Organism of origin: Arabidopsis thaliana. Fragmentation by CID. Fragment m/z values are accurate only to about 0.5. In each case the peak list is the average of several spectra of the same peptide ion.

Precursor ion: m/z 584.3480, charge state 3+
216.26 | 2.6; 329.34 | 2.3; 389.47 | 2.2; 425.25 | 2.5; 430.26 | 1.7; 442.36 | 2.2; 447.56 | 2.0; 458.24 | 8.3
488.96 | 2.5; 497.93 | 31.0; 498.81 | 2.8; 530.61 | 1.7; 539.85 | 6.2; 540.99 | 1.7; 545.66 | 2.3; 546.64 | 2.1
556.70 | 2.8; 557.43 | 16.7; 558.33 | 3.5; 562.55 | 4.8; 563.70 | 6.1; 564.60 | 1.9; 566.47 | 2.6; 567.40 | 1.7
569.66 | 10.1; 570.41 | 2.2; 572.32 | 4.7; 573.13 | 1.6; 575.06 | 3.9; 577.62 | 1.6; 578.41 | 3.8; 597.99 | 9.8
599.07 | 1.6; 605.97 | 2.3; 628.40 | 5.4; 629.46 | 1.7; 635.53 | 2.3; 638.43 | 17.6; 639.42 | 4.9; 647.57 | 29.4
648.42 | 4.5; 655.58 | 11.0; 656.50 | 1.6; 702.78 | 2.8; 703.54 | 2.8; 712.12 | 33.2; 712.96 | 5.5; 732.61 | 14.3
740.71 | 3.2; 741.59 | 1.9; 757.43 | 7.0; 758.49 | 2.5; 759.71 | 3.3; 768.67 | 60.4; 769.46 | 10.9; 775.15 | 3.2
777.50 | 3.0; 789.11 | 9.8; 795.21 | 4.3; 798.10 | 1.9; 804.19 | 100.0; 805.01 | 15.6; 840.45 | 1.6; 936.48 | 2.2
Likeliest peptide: [iTRAQ4plex]-AIEVAETVRPVPGLR - 99%
Mods: an iTRAQ 4-plex tag on the N-terminus; Elemental formula: C75[13C]3H135N22[15N]O22; Calculated monoisotopic mass: 1750.0223 Da; Share of listed intensity explained: 54%; Backbone bonds with an ion: 11 of 14; Protein match: Large ribosomal subunit protein bL19cy (At5g47190, Q8RXX5); Residues whose order the peaks leave open: T7-R9, P12-G13
Peak labels: y(4) 442.36; y(6) 638.43; y(9)²⁺ 497.93; y(10)²⁺ 562.55; y(11)²⁺ 597.99; y(12)²⁺ 647.57; y(13)²⁺ 712.12; y(14)²⁺ 768.67; b(1) 216.26; b(2) 329.34; b(3) 458.24; b(5) 628.40; b(6) 757.43; b(10)²⁺ 605.97; b(11)²⁺ 655.58; b(13)²⁺ 732.61; b(14)²⁺ 789.11; y(4)-NH3 425.25; y(7)-NH3 777.50; b(4) or b(9)²⁺ 557.43; b(5) M+1 629.46; y(6) M+1 639.42; b(6) M+1 758.49